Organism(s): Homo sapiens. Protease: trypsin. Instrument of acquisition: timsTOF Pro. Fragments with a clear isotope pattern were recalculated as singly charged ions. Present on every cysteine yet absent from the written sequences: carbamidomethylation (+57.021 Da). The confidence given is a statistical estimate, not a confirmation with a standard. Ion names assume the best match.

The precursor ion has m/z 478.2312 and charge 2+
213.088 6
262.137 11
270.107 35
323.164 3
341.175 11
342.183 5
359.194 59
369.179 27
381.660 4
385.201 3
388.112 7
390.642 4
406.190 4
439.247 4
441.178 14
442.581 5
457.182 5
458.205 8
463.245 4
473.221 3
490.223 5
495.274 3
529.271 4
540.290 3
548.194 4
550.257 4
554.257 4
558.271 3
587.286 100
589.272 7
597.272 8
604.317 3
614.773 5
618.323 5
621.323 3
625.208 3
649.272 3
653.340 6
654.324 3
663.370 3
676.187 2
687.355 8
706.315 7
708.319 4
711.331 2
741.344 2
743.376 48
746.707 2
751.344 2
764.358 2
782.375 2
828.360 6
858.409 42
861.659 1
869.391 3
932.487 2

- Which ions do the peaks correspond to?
  y2	262.137
y3	359.194
y5	587.286
y7	743.376
y8	858.409
b2	213.088
b3	270.107
b4	369.179
b6	597.272
int PMPD	441.178

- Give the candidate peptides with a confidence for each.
  PDGVPMPDK, almost certain, 99%

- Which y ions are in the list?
  y2, y3, y5, y7 and y8.

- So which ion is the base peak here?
  Ion y5 is the peak at m/z 587.286: the last 5 residues (PMPDK), charge 1+.

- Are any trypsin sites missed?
  Zero.

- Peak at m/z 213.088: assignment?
  m/z 213.088 corresponds to b2, i.e. the first 2 residues (PD), charge 1+.